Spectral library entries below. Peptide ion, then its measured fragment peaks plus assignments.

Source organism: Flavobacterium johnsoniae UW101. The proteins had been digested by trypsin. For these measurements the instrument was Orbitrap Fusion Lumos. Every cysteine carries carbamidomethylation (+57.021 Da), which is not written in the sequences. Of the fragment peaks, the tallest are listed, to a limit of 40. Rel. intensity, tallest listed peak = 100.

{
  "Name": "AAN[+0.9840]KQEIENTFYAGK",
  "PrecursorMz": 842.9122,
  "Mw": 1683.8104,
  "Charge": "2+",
  "peakList": [[147.112, 23, "y1"], [186.124, 14, "y2-H2O"], [198.123, 27], [204.134, 71, "y2"], [226.118, 55], [244.129, 100, "int. N[+0.9840]K"], [275.171, 69, "y3"], [297.154, 9], [315.167, 21, "int. AN[+0.9840]K"], [368.194, 8, "b4-H2O"], [372.187, 8, "int. N[+0.9840]KQ"], [386.203, 13, "b4"], [438.235, 60, "y4"], [496.252, 18, "b5-H2O"], [514.262, 23, "b5"], [585.304, 31, "y5"], [641.308, 10, "y11-H2O^2+"], [643.306, 14, "b6"], [686.351, 18, "y6"], [698.305, 7], [714.362, 23, "y12^2+"], [756.390, 11, "b7"], [762.871, 11, "y13-H2O^2+"], [763.369, 16, "y13-NH3^2+"], [771.875, 30, "y13^2+"], [800.394, 32, "y7"], [807.396, 7, "y14^2+"], [833.909, 9, "p-H2O^2+"], [885.437, 7, "b8"], [929.437, 67, "y8"], [1042.520, 57, "y9"], [1082.511, 9, "b10-H2O"], [1153.562, 8, "y10-H2O"], [1154.542, 11, "y10-NH3"], [1171.561, 67, "y10"], [1247.587, 9, "b11"], [1248.575, 7], [1281.611, 15, "y11-H2O"], [1282.598, 54, "y11-NH3"], [1299.622, 67, "y11"]]
}
Estimated confidence: 99%

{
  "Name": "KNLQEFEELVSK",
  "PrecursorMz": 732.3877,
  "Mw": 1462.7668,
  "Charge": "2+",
  "peakList": [[129.102, 100, "y1-H2O"], [130.085, 11, "y1-NH3"], [136.075, 8], [147.112, 24, "y1"], [152.081, 10], [200.139, 12], [216.133, 16, "y2-H2O"], [226.118, 10, "b2-NH3"], [234.144, 63, "y2"], [243.145, 10, "b2"], [297.134, 10], [333.212, 20, "y3"], [339.202, 7, "b3-NH3"], [356.228, 8, "b3"], [446.297, 11, "y4"], [467.260, 7, "b4-NH3"], [519.245, 7, "int. FEEL"], [575.339, 9, "y5"], [723.877, 10, "p-NH3^2+"], [776.343, 7], [851.445, 15, "y7"], [888.493, 7], [889.436, 13, "b7"], [952.496, 7], [980.488, 20, "y8"], [1001.456, 9, "b8-NH3"], [1018.481, 36, "b8"], [1090.540, 7, "y9-H2O"], [1091.526, 13, "y9-NH3"], [1103.568, 8, "a9"], [1108.550, 16, "y9"], [1114.535, 8, "b9-NH3"], [1121.554, 19], [1131.564, 28, "b9"], [1220.580, 7], [1221.625, 24, "y10"], [1230.629, 13, "b10"], [1284.619, 8], [1335.674, 25, "y11"], [1346.649, 8]]
}
Estimated confidence: 99%

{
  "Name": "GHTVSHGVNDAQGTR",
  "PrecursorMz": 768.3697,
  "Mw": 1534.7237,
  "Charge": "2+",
  "peakList": [[129.156, 13], [130.634, 14], [130.654, 14], [136.361, 14], [149.744, 13], [157.158, 17], [178.220, 19], [195.087, 65, "b2"], [225.367, 19], [230.667, 17], [234.925, 20], [278.125, 36, "b3-H2O"], [296.136, 62, "b3"], [379.140, 19], [532.285, 58, "y5"], [563.652, 18], [607.788, 21], [619.300, 23, "b6"], [647.322, 20], [649.539, 20], [671.330, 46, "y13^2+"], [759.361, 37, "p-H2O^2+"], [761.350, 38, "y7"], [917.442, 84, "y9"], [1054.505, 50, "y10"], [1141.535, 100, "y11"], [1151.215, 20], [1240.606, 34, "y12"], [1241.589, 23], [1341.642, 40, "y13"]]
}
Estimated confidence: 99%

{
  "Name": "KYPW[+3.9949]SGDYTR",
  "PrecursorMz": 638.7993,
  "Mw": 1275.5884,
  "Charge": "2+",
  "peakList": [[115.086, 4], [120.080, 3], [129.101, 71], [136.075, 10, "imm. Y"], [138.192, 3], [147.112, 6], [149.495, 3], [152.071, 3], [163.943, 3], [174.054, 4], [175.118, 4, "y1"], [177.127, 3], [183.956, 3], [211.947, 3], [233.128, 6], [234.307, 3], [247.143, 5], [261.154, 5], [274.154, 4, "b2-H2O"], [275.138, 8, "b2-NH3"], [288.134, 6, "int. PW[+3.9949]"], [292.165, 9, "b2"], [439.228, 7, "y3"], [484.218, 5, "y8-H2O^2+"], [493.221, 13, "y8^2+"], [598.278, 19], [611.274, 6, "y5"], [698.307, 25, "y6"], [721.580, 4], [828.410, 4], [846.465, 4], [871.354, 9, "y7-NH3"], [888.381, 15, "y7"], [915.432, 7], [985.433, 100, "y8"], [1016.465, 6], [1148.496, 7, "y9"]]
}
Estimated confidence: 90%